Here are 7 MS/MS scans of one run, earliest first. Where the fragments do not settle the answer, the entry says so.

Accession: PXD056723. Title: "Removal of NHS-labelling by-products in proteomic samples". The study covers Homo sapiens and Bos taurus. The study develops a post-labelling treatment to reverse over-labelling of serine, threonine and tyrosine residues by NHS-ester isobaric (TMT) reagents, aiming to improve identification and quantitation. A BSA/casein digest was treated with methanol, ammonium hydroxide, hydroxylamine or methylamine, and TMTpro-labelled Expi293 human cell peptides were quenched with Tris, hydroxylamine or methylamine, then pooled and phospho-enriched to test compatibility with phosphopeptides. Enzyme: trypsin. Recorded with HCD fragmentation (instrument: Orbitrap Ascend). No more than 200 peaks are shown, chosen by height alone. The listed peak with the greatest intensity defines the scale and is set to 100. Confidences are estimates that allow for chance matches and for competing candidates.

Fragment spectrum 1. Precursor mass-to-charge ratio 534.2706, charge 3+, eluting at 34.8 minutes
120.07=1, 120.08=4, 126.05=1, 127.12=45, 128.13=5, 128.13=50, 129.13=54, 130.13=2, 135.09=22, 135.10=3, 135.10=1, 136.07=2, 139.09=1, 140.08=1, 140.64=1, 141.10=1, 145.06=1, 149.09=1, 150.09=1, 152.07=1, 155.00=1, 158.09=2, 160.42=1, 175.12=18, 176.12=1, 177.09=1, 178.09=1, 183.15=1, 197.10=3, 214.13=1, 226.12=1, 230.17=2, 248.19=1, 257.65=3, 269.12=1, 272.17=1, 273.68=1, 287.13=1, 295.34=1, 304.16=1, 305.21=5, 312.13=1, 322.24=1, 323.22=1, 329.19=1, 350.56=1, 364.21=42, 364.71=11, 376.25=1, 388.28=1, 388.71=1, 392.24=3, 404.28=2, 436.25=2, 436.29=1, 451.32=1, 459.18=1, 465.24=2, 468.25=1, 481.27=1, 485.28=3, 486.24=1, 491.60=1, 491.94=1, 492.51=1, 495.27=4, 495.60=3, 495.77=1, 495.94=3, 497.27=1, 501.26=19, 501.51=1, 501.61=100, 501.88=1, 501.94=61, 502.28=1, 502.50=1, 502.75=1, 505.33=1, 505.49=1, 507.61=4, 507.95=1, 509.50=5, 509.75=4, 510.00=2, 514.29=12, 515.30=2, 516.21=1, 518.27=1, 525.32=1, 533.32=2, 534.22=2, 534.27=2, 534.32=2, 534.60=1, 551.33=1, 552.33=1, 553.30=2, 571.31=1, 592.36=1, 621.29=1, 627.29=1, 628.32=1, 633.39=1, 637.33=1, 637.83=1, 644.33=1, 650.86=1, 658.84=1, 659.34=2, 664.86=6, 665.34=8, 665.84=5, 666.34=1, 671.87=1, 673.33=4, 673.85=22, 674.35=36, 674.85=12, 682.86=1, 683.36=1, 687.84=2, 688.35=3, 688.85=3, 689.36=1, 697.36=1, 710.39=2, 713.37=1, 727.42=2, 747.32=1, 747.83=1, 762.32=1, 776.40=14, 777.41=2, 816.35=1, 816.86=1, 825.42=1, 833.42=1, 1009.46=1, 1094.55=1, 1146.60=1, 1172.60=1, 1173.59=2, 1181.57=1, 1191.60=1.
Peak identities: {"127.12": "tag reporter", "128.13": "tag reporter", "128.13": "tag reporter", "129.13": "tag reporter", "130.13": "tag reporter", "158.09": "y1-NH3", "175.12": "y1", "176.12": "y1 iso1", "214.13": "GR internal", "257.65": "y4²⁺", "287.13": "y2-NH3", "304.16": "y2", "305.21": "intact tag", "364.21": "y6²⁺", "364.71": "y6²⁺ iso1", "392.24": "b1", "465.24": "y8²⁺", "495.27": "b7-H3PO4²⁺", "495.77": "b7-H3PO4²⁺ iso1", "497.27": "y4-NH3", "501.61": "parent-H3PO4³⁺", "501.94": "parent-H3PO4³⁺ iso1", "502.28": "parent-H3PO4³⁺ iso2", "505.33": "b2", "514.29": "y4", "515.30": "y4 iso1", "534.27": "parent³⁺", "534.60": "parent³⁺ iso1", "644.33": "a3", "664.86": "b10-H3PO4²⁺", "710.39": "y6-NH3", "727.42": "y6", "776.40": "b5-H3PO4", "777.41": "b5-H3PO4 iso1", "825.42": "y7-NH3"}
Best candidate: [TMTpro]-SIS[Phospho]SDGRPLER 0.80; alternatively [TMTpro]-S[Phospho]ISSDGRPLER 0.10; alternatively [TMTpro]-SISS[Phospho]DGRPLER 0.05
Precursor neutral mass: 1599.790 Da

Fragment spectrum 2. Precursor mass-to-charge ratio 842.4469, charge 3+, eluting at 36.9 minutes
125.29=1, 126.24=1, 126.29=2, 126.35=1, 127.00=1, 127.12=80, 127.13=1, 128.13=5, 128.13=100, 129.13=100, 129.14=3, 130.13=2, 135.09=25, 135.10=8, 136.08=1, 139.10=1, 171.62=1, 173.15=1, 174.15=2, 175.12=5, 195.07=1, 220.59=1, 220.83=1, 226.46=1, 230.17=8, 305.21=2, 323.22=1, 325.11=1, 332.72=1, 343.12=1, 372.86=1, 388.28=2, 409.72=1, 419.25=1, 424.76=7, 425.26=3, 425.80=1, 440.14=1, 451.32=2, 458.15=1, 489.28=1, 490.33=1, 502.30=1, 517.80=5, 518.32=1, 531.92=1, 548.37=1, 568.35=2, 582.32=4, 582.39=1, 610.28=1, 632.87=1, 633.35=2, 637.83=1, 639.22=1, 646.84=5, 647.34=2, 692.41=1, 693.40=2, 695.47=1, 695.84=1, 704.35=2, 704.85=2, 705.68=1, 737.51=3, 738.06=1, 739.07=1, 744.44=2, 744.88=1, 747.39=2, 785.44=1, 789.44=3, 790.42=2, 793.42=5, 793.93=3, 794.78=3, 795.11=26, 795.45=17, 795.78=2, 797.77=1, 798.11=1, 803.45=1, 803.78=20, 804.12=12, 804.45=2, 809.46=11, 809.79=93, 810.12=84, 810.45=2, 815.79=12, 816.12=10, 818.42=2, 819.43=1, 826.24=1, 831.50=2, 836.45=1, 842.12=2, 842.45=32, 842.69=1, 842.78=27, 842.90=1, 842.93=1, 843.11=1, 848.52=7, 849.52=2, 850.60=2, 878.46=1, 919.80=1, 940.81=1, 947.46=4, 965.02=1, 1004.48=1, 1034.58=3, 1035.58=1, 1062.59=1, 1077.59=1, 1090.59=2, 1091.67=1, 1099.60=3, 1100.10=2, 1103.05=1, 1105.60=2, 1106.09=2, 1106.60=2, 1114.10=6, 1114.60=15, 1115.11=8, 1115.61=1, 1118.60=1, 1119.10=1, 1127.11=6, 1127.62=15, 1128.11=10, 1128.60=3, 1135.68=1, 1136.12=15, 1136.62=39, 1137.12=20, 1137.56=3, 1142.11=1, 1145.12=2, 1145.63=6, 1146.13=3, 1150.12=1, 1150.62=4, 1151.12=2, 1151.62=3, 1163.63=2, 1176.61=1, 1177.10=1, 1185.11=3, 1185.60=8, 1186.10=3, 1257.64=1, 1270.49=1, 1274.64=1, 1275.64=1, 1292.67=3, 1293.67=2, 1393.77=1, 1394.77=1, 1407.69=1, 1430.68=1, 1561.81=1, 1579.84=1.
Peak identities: {"127.12": "tag reporter", "127.13": "tag reporter", "128.13": "tag reporter", "128.13": "tag reporter", "129.13": "tag reporter", "129.14": "tag reporter", "130.13": "tag reporter", "175.12": "y1", "305.21": "intact tag", "332.72": "y3²⁺", "424.76": "y5²⁺", "425.26": "y5²⁺ iso1", "425.80": "b2²⁺", "489.28": "y6²⁺", "517.80": "y7²⁺", "568.35": "b5-H3PO4²⁺", "582.32": "y8²⁺", "632.87": "b6-H3PO4²⁺", "637.83": "y9-H2O²⁺", "646.84": "y9²⁺", "647.34": "y9²⁺ iso1", "695.84": "y10-NH3²⁺", "704.35": "y10²⁺", "704.85": "y10²⁺ iso1", "737.51": "b1", "790.42": "b9-H3PO4²⁺", "809.79": "parent-H3PO4³⁺", "810.12": "parent-H3PO4³⁺ iso1", "810.45": "parent-H3PO4³⁺ iso2", "831.50": "y5-NH3", "836.45": "parent-H2O³⁺", "842.45": "parent³⁺", "842.78": "parent³⁺ iso1", "843.11": "parent³⁺ iso2", "848.52": "y5", "849.52": "y5 iso1", "850.60": "b2", "1034.58": "y7", "1035.58": "y7 iso1", "1127.11": "b13-H3PO4²⁺", "1127.62": "b13-H3PO4²⁺ iso1", "1128.11": "b13-H3PO4²⁺ iso2", "1128.60": "b13-H3PO4²⁺ iso3", "1135.68": "b5-H3PO4", "1163.63": "y8", "1292.67": "y9", "1293.67": "y9 iso1", "1393.77": "b7-H3PO4", "1394.77": "b7-H3PO4 iso1", "1407.69": "y10", "1579.84": "b9-H3PO4"}
Best candidate: [TMTpro]-K[TMTpro]LTS[Phospho]DEEGEPSGK[TMTpro]R 0.75; alternatively [TMTpro]-K[TMTpro]LT[Phospho]SDEEGEPSGK[TMTpro]R 0.25
Precursor neutral mass: 2524.319 Da

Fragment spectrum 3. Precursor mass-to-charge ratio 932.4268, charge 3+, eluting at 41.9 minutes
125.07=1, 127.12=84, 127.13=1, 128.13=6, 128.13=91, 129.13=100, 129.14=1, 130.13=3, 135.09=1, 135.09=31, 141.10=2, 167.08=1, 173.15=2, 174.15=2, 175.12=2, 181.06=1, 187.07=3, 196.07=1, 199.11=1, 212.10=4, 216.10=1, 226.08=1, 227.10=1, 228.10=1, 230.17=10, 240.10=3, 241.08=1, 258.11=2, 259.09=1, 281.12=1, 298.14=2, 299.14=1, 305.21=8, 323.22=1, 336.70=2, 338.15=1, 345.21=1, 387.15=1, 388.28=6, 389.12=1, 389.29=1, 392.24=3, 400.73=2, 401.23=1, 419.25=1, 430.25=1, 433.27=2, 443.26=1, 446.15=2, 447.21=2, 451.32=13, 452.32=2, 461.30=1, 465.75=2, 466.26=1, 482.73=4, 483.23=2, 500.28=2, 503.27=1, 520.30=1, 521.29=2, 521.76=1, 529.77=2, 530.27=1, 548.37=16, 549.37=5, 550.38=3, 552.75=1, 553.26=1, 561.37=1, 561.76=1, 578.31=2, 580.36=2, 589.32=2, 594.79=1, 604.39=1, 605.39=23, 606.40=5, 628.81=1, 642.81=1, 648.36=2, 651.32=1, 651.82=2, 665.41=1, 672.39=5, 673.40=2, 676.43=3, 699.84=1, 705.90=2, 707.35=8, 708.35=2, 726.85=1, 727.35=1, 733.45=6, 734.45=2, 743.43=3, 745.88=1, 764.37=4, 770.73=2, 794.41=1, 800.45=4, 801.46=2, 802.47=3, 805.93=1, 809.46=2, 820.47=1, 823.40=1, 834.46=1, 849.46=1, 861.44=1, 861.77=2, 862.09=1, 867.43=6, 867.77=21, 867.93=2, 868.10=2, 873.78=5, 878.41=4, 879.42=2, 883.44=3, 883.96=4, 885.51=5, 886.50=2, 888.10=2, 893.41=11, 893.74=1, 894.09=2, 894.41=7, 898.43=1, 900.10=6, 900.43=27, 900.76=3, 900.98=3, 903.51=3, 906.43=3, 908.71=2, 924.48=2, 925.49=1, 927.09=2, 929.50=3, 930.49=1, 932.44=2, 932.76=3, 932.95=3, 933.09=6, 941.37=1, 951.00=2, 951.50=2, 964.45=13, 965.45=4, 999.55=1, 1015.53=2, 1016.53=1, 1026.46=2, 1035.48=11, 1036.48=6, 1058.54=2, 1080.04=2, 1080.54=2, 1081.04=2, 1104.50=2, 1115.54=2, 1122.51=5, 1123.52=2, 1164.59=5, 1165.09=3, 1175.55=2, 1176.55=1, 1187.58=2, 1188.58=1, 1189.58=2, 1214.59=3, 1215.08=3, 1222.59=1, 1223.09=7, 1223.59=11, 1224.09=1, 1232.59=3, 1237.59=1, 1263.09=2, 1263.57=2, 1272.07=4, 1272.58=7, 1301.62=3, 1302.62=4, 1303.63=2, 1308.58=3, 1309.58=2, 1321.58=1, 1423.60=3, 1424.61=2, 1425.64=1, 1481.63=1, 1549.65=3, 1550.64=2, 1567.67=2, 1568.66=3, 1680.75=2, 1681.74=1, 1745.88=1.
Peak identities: {"127.12": "tag reporter", "127.13": "tag reporter", "128.13": "tag reporter", "128.13": "tag reporter", "129.13": "tag reporter", "129.14": "tag reporter", "130.13": "tag reporter", "240.10": "GEA-H2O internal", "258.11": "GEA internal", "305.21": "intact tag", "387.15": "EGEA internal", "392.24": "b1", "451.32": "y1", "452.32": "y1 iso1", "503.27": "b2-H2O", "521.29": "b2", "548.37": "y2", "549.37": "y2 iso1", "578.31": "b3", "605.39": "y3", "606.40": "y3 iso1", "676.43": "y4", "707.35": "b4", "708.35": "b4 iso1", "733.45": "y5", "734.45": "y5 iso1", "764.37": "b5", "802.47": "y6-H3PO4", "867.43": "y16-H3PO4²⁺", "867.93": "y16-H3PO4²⁺ iso1", "893.41": "b6", "894.41": "b6 iso1", "903.51": "y7-H3PO4", "964.45": "b7", "965.45": "b7 iso1", "1035.48": "b8", "1036.48": "b8 iso1", "1104.50": "b9-H2O", "1115.54": "y8", "1122.51": "b9", "1123.52": "b9 iso1", "1175.55": "b10-H2O", "1176.55": "b10-H2O iso1", "1308.58": "b11", "1309.58": "b11 iso1", "1423.60": "b12", "1549.65": "b14-H2O", "1550.64": "b14-H2O iso1", "1567.67": "b14", "1568.66": "b14 iso1", "1680.75": "b15", "1681.74": "b15 iso1"}
Best candidate: [TMTpro]-SEGEGEAASADDGSLNTS[Phospho]GAGPK[TMTpro] 0.95; alternatively [TMTpro]-SEGEGEAASADDGSLNT[Phospho]SGAGPK[TMTpro] 0.05
Molecular formula: C98[13C]14H182N27[15N]4O49P; Mass error: -7.4 ppm; Backbone bonds with an ion: 18 of 22; Protein match: BRISC and BRCA1-A complex member 1 (BABAM1, Q9NWV8); Species: Homo sapiens; Precursor neutral mass: 2794.259 Da

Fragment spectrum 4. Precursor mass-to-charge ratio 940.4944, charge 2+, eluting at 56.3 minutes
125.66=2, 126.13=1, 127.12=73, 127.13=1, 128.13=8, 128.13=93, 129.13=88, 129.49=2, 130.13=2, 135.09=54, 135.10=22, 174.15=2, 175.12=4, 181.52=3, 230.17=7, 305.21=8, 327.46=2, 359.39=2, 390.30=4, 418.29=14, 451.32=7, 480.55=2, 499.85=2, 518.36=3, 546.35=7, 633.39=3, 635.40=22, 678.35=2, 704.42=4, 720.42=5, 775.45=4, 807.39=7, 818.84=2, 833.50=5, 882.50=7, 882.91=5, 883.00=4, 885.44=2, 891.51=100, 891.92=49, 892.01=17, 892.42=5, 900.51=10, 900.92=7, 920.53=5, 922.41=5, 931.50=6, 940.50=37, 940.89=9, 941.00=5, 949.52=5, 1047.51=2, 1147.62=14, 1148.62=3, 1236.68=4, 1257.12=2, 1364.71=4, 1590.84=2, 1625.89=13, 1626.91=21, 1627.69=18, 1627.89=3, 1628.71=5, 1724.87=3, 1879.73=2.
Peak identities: {"126.13": "tag reporter", "127.12": "tag reporter", "127.13": "tag reporter", "128.13": "tag reporter", "128.13": "tag reporter", "129.13": "tag reporter", "130.13": "tag reporter", "305.21": "intact tag", "390.30": "a1", "418.29": "b1", "451.32": "y1", "518.36": "a2", "546.35": "b2", "633.39": "b3", "635.40": "y3", "704.42": "y4-H3PO4", "720.42": "b4", "775.45": "y5-H3PO4", "833.50": "b5", "891.51": "parent-H3PO4²⁺", "892.01": "parent-H3PO4²⁺ iso1", "920.53": "b6", "931.50": "parent-H2O²⁺", "940.50": "parent²⁺", "941.00": "parent²⁺ iso1", "949.52": "y7-H3PO4", "1147.62": "b9-H3PO4", "1148.62": "b9-H3PO4 iso1", "1236.68": "y10-H3PO4"}
Best candidate: [TMTpro]-IQSSLSSAS[Phospho]PSK[TMTpro] 0.98
Molecular formula: C65[13C]14H137N16[15N]4O29P; Mass error: -11.0 ppm; Backbone bonds with an ion: 8 of 11; Protein match: ORC ubiquitin ligase 1 (OBI1, Q5W0B1); Species: Homo sapiens; Precursor neutral mass: 1878.974 Da

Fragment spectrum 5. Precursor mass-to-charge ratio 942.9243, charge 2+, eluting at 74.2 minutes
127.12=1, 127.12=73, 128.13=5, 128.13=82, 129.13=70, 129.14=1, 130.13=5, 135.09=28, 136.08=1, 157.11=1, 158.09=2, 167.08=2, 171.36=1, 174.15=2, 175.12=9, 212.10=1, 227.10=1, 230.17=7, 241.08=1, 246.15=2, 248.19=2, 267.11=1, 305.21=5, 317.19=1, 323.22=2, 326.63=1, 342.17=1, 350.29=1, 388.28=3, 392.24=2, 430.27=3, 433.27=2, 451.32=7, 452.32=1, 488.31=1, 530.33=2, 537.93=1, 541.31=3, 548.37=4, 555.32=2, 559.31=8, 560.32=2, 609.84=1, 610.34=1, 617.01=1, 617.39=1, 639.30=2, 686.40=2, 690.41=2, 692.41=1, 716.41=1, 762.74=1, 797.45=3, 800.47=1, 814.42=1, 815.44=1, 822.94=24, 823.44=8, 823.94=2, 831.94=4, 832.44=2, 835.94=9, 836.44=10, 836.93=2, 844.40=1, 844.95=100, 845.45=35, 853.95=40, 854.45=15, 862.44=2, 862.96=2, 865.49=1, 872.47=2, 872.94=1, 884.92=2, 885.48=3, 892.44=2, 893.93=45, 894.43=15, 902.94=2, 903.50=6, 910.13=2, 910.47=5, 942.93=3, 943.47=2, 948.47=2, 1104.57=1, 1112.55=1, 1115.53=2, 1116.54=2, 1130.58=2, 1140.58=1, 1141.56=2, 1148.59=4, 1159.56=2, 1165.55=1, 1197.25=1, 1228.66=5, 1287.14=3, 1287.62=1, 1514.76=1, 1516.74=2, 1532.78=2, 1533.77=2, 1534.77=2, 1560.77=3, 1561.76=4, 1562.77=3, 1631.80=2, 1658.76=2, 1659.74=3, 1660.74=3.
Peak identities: {"127.12": "tag reporter", "127.12": "tag reporter", "128.13": "tag reporter", "128.13": "tag reporter", "129.13": "tag reporter", "129.14": "tag reporter", "130.13": "tag reporter", "157.11": "y1-H2O", "158.09": "y1-NH3", "175.12": "y1", "246.15": "y2", "305.21": "intact tag", "317.19": "y3", "430.27": "y4", "530.33": "b2-H3PO4", "541.31": "y5-H2O", "559.31": "y5", "892.44": "y8", "893.93": "parent-H3PO4²⁺", "894.43": "parent-H3PO4²⁺ iso1", "942.93": "parent²⁺", "1159.56": "y11-H3PO4"}
Best candidate: [TMTpro]-S[Phospho]RPTS[Phospho]FADELAAR 0.75; alternatively [TMTpro]-S[Phospho]RPT[Phospho]SFADELAAR 0.25
Precursor neutral mass: 1883.834 Da

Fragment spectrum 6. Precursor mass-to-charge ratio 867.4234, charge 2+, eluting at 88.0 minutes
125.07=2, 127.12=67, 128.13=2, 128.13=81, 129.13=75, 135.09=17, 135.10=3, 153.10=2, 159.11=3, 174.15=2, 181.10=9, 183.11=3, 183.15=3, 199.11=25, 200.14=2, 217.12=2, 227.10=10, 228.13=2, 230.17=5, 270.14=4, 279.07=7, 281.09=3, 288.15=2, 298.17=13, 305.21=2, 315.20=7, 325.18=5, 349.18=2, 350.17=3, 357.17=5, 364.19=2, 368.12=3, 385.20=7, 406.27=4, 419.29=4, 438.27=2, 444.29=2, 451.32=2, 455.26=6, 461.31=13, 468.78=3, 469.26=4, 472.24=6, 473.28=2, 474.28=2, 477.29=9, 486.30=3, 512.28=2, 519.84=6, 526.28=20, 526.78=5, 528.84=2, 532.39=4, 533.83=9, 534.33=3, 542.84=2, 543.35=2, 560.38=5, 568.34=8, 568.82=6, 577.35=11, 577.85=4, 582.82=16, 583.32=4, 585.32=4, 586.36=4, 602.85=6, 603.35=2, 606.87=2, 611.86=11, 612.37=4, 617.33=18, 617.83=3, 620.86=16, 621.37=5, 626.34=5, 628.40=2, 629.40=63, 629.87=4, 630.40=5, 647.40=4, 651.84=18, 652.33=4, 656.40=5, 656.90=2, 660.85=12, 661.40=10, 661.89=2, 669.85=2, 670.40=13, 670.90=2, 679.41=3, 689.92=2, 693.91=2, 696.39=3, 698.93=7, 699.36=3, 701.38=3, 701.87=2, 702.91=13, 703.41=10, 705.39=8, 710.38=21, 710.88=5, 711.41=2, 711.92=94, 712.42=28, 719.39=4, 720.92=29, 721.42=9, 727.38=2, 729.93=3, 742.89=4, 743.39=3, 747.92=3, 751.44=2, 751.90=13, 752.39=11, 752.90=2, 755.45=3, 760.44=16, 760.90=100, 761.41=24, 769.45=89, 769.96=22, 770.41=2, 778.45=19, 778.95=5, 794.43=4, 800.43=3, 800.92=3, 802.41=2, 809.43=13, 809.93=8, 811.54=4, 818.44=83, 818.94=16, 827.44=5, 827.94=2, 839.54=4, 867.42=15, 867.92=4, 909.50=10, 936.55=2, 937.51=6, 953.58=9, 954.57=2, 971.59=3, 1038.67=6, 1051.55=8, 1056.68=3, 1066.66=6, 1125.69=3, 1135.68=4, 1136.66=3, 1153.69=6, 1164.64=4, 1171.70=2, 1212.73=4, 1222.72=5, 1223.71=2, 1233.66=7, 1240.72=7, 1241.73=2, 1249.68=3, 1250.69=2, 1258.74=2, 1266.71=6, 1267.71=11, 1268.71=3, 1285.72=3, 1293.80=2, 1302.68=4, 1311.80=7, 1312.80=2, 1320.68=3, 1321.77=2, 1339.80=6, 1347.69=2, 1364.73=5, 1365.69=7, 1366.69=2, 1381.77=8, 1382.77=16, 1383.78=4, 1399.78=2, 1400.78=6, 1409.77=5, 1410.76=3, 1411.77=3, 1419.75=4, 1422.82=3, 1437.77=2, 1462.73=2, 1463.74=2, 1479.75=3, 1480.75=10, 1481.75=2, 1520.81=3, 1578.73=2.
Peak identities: {"127.12": "tag reporter", "128.13": "tag reporter", "128.13": "tag reporter", "129.13": "tag reporter", "199.11": "y2-H3PO4", "200.14": "LN-CO internal", "228.13": "LN internal", "270.14": "LSS-H2O internal", "279.07": "y2-H2O", "281.09": "VT[Phospho] internal", "288.15": "LSS internal", "298.17": "y3-H3PO4", "305.21": "intact tag", "325.18": "PLN internal", "368.12": "SVT[Phospho] internal", "385.20": "y4-H3PO4", "438.27": "PLNL internal", "461.31": "b1", "472.24": "y5-H3PO4", "477.29": "b6-H3PO4²⁺", "526.28": "b6²⁺", "526.78": "b6²⁺ iso1", "532.39": "a2", "533.83": "b7-H3PO4²⁺", "534.33": "b7-H3PO4²⁺ iso1", "560.38": "b2", "577.35": "b8-H3PO4²⁺", "577.85": "b8-H3PO4²⁺ iso1", "582.82": "b7²⁺", "583.32": "b7²⁺ iso1", "585.32": "y6-H3PO4", "617.33": "b8-H2O²⁺", "617.83": "b8-H2O²⁺ iso1", "620.86": "b9-H3PO4²⁺", "621.37": "b9-H3PO4²⁺ iso1", "626.34": "b8²⁺", "629.40": "b3-H3PO4", "630.40": "b3-H3PO4 iso1", "660.85": "b9-H2O²⁺", "669.85": "b9²⁺", "670.40": "b10-H3PO4²⁺", "670.90": "b10-H3PO4²⁺ iso1", "699.36": "y7-H3PO4", "710.38": "b10-H2O²⁺", "710.88": "b10-H2O²⁺ iso1", "719.39": "b10²⁺", "727.38": "b3", "760.90": "b11-H3PO4²⁺", "761.41": "b11-H3PO4²⁺ iso1", "818.44": "parent-H3PO4²⁺", "818.94": "parent-H3PO4²⁺ iso1", "839.54": "b5-H3PO4", "867.42": "parent²⁺", "867.92": "parent²⁺ iso1", "909.50": "y9-H3PO4", "937.51": "b5", "953.58": "b6-H3PO4", "954.57": "b6-H3PO4 iso1", "1051.55": "b6", "1066.66": "b7-H3PO4", "1153.69": "b8-H3PO4", "1164.64": "b7", "1233.66": "b8-H2O", "1240.72": "b9-H3PO4", "1241.73": "b9-H3PO4 iso1", "1320.68": "b9-H2O", "1339.80": "b10-H3PO4", "1409.77": "a10", "1419.75": "b10-H2O", "1437.77": "b10", "1520.81": "b11-H3PO4"}
Best candidate: [TMTpro]-RVS[Phospho]PLNLSSVT[Phospho]P 0.99
Molecular formula: C63[13C]7H123N17[15N]2O27P2; Mass error: -9.5 ppm; Backbone bonds with an ion: 9 of 11; Precursor neutral mass: 1732.832 Da

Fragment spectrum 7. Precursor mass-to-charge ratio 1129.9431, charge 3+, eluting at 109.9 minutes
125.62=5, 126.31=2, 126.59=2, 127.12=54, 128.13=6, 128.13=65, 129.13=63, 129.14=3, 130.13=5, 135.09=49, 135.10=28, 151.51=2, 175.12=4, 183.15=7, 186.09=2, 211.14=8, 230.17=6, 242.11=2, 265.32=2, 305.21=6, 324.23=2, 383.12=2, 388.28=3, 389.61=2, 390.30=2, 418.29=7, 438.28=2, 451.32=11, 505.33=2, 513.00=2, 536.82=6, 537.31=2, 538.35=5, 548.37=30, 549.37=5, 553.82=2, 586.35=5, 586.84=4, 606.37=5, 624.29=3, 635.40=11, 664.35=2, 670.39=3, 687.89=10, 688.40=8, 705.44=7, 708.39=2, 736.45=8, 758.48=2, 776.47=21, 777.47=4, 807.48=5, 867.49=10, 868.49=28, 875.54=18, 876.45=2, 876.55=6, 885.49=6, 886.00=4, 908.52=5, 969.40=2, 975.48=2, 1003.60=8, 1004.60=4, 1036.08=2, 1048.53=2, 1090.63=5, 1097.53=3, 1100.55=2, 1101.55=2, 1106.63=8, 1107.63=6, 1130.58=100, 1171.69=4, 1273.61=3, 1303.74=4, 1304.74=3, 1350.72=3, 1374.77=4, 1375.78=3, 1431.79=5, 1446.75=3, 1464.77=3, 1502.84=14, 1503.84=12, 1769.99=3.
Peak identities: {"127.12": "tag reporter", "128.13": "tag reporter", "128.13": "tag reporter", "129.13": "tag reporter", "129.14": "tag reporter", "130.13": "tag reporter", "183.15": "PL-CO internal", "186.09": "NA internal", "211.14": "PL internal", "305.21": "intact tag", "324.23": "PLI internal", "390.30": "a1", "418.29": "b1", "451.32": "y1", "505.33": "b2", "548.37": "y2", "549.37": "y2 iso1", "553.82": "y8²⁺", "606.37": "b3", "635.40": "y3", "705.44": "b4", "736.45": "y4", "776.47": "b5", "777.47": "b5 iso1", "807.48": "y5", "875.54": "b6", "876.55": "b6 iso1", "908.52": "y6", "1003.60": "b7", "1004.60": "b7 iso1", "1090.63": "b8", "1106.63": "y8", "1107.63": "y8 iso1", "1171.69": "b9-H2O", "1273.61": "y9", "1303.74": "b10", "1304.74": "b10 iso1", "1374.77": "b11", "1375.78": "b11 iso1", "1431.79": "b12", "1464.77": "y12-H3PO4", "1502.84": "b13", "1503.84": "b13 iso1"}
Best candidate: [TMTpro]-ISTVAVQSVNAGAPLITSTS[Phospho]PTTATSPK[TMTpro] 0.80; alternatively [TMTpro]-ISTVAVQSVNAGAPLITS[Phospho]TSPTTATSPK[TMTpro] 0.10
Protein match: ETS-related transcription factor Elf-2 (ELF2, Q15723); Species: Homo sapiens; Precursor neutral mass: 3386.807 Da